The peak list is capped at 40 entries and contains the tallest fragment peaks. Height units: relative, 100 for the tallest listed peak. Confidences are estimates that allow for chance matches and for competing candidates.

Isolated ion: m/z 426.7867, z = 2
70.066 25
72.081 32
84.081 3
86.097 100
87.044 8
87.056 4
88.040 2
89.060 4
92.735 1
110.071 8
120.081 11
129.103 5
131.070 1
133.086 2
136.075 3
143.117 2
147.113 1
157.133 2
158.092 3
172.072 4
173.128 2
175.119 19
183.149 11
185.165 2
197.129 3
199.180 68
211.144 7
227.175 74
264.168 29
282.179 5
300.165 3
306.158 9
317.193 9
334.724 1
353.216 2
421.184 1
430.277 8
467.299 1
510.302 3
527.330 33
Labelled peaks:
70.066	immonium P
72.081	immonium V
86.097	immonium L/I
158.092	y1-NH3+
175.119	y1+
183.149	internal-PL-CO
197.129	internal-VP
199.180	a2+
211.144	internal-PL
227.175	b2+
264.168	y5++
282.179	internal-PLA
300.165	y3-NH3+
317.193	y3+
353.216	internal-PLAA
430.277	y4+
510.302	y5-NH3+
527.330	y5+
Peptide candidates:
* LLVPLAAR (prob. 98%)
Modifications: none
Elemental formula: C40H73N11O9
Calculated mass: 851.5593 Da
Bond coverage: 5 of 7
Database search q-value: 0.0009
Observed mass: 851.559 Da
Residues whose order the peaks leave open: none

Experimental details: The peptides result from digestion with trypsin. Measurements were performed with Q Exactive as the instrument.